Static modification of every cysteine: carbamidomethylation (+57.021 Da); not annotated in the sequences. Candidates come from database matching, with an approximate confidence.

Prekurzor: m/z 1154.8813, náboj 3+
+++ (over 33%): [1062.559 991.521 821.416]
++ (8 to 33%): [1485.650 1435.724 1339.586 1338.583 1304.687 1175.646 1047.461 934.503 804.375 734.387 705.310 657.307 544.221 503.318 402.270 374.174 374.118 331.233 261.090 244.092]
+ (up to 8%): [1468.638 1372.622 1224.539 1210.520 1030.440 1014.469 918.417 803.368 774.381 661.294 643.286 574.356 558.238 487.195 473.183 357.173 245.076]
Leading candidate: AVDEELFNEYQFSVDQLMELAGLSCATAIAK
ID confidence: 99%
Modifications: only the fixed ones | Formula: C152H236N36O52S2 | Matched intensity: 88% | Cleavages seen: 20 of 30 | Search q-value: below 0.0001 | Protein: NAD(P)H-hydrate epimerase (Naxe, A0A8C2MZF4) | Location: 61-91 | Neutral mass: 3461.622 Da
Assigned peaks: y_10 (991.521) | y_8 (821.416) | y_11 (1062.559) | y_7 (734.387) | b_6 (657.307) | b_7 (804.375) | y_9 (934.503) | b_9 (1047.461) | y_12 (1175.646) | y_14 (1435.724) | y_13 (1304.687) | y_3 (331.233) | b_12 (1485.650) | y_4 (402.270) | b_5 (544.221) | internal-NE (244.092) | internal-DEE (374.118) | b_11 iso1 (1339.586) | internal-ME (261.090) | y_5 (503.318) | b_11 (1338.583) | internal-LME (374.174) | b_10 (1210.520) | b_9-NH3 (1030.440) | y_6 (574.356) | b_8 (918.417) | internal-DE (245.076) | internal-DQL (357.173)

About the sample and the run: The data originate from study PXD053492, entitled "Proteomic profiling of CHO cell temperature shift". The sample was sourced from Cricetulus griseus. The protease used was trypsin. Mass spectrometer: Orbitrap Eclipse. Fragmentation method: HCD.